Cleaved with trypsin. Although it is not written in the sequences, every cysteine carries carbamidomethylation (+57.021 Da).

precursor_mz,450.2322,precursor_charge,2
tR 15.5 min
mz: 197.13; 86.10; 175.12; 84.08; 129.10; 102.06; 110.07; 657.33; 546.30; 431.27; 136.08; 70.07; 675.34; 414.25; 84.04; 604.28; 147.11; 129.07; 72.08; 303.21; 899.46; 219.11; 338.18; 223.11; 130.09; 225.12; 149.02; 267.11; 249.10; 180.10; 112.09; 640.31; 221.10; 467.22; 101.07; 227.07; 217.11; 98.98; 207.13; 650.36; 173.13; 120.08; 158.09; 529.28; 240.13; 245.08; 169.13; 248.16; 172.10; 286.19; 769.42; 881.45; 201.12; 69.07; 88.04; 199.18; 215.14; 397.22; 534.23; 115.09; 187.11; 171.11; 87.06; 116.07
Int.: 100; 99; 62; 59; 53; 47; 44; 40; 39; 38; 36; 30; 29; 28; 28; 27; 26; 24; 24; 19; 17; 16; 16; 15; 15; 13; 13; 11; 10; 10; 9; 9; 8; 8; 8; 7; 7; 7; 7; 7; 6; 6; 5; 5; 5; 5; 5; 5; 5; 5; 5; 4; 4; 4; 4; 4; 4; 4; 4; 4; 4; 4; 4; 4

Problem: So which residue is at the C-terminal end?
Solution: Arginine, i.e. R.

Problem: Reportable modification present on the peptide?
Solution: Yes, it is modified: cyclisation to pyroglutamate on the N-terminus.

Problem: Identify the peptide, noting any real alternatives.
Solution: (-17.03)-QIEDQKR
Probability: 99%

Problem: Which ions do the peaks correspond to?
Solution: a2 = 197.13 | L/I immonium = 86.10 | y1 = 175.12 | K-NH3 immonium = 84.08 | E immonium = 102.06 | y5-H2O = 657.33 | y4 = 546.30 | y3 = 431.27 | y5 = 675.34 | y3-NH3 = 414.25 | a1 = 84.04 | y2 = 303.21 | p = 899.46 | b2 = 225.12 | R-NH3 immonium = 112.09 | Q immonium = 101.07 | int(ED-H2O) = 227.07 | y1-NH3 = 158.09 | int(ED) = 245.08 | y2-NH3 = 286.19 | D immonium = 88.04

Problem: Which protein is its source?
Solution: Troponin t, invertebrate, putative (A0A5K4EZE2), residues 91 to 97; it is shared, with other genes numbering 1.